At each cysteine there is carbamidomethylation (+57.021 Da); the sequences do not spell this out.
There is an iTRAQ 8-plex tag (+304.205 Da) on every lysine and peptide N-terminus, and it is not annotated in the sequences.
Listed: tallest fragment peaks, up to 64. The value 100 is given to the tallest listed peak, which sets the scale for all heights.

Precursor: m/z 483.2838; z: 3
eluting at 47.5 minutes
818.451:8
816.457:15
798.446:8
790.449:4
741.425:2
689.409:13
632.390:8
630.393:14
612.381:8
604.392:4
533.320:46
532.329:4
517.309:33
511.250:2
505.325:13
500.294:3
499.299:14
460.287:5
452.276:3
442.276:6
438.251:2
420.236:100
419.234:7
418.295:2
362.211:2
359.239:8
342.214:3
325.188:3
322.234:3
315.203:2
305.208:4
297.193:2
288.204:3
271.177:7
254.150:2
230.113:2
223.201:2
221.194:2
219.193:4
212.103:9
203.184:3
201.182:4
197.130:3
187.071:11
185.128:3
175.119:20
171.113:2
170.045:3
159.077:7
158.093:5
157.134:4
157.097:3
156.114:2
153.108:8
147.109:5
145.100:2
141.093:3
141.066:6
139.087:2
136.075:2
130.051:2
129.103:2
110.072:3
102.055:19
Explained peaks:
* 102.055 = E immonium
* 129.103 = internal-VG-28
* 141.066 = internal-GT-18
* 157.097 = internal-VG
* 157.134 = internal-AI-28
* 158.093 = y(1)-17
* 159.077 = internal-GT
* 171.113 = internal-LG
* 175.119 = y(1)
* 185.128 = internal-AI
* 187.071 = internal-GE
* 212.103 = internal-GTA-18
* 230.113 = internal-GTA
* 271.177 = y(2)-17
* 288.204 = y(2)
* 342.214 = y(3)-17
* 359.239 = y(3)
* 420.236 = b(1)
* 442.276 = y(4)-18
* 460.287 = y(4)
* 499.299 = y(5)-18
* 505.325 = a(2)
* 517.309 = y(5)
* 533.320 = b(2)
* 604.392 = a(3)
* 612.381 = y(6)-18
* 630.393 = y(6)
* 632.390 = b(3)
* 689.409 = b(4)
* 741.425 = y(7)-18
* 798.446 = y(8)-18
* 816.457 = y(8)
* 818.451 = b(5)
What it could be: {"DLVGELGTAIR": "99%"}
Elemental formula: C56[13C]7H110N17[15N]O20 | Calculated mass: 1446.8349 Da | Backbone bonds with an ion: 10 of 10 | Residues whose order the peaks leave open: none

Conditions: Sample organism: Capra hircus. Sample details: strain: Anhui white goat; material: ovary; itraq mix: prepubertal and pubertal ovaries. Digestion of the proteins employed trypsin. For these measurements the instrument was Q Exactive HF.